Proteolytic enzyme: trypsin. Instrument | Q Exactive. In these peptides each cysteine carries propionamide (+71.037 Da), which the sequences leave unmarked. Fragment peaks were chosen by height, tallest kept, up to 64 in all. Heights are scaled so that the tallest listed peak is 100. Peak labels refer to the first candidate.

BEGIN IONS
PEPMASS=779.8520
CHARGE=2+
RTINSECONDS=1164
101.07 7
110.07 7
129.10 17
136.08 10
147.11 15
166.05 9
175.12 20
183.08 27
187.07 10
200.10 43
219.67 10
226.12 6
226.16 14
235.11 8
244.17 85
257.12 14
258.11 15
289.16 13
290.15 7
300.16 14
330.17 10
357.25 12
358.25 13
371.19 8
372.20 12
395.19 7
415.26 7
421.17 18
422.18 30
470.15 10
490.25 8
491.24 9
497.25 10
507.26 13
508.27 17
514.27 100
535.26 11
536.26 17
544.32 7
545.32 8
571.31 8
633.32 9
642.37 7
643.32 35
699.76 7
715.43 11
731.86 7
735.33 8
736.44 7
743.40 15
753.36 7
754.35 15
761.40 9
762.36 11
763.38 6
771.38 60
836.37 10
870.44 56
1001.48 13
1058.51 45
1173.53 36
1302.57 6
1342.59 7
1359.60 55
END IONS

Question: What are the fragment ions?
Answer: 175.12 -> y1 | 289.16 -> y3 | 514.27 -> y5 | 643.32 -> y6 | 771.38 -> y7 | 870.44 -> y8 | 1001.48 -> y9 | 1058.51 -> y10 | 1173.53 -> y11 | 1302.57 -> y12 | 1359.60 -> y13 | 200.10 -> b2 | 257.12 -> b3 | 497.25 -> y5-NH3 | 753.36 -> y7-H2O | 754.35 -> y7-NH3 | 735.33 -> y14-H2O^2 | 183.08 -> b2-NH3 | 187.07 -> GE internal | 226.12 -> PQ internal | 258.11 -> QE internal | 101.07 -> Q immonium

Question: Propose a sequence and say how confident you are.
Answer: AQGEDGMVQEPQGGR
Confidence: very strong
Other candidates: n/a

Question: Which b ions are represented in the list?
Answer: b2 and b3.

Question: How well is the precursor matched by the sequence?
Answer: Using the theoretical m/z of 779.8494, one obtains an error of +3.4 ppm.

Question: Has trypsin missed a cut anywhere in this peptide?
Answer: None were missed.

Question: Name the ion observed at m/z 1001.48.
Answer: The signal at m/z 1001.48 corresponds to y9, namely the last 9 residues (MVQEPQGGR), charge 1+.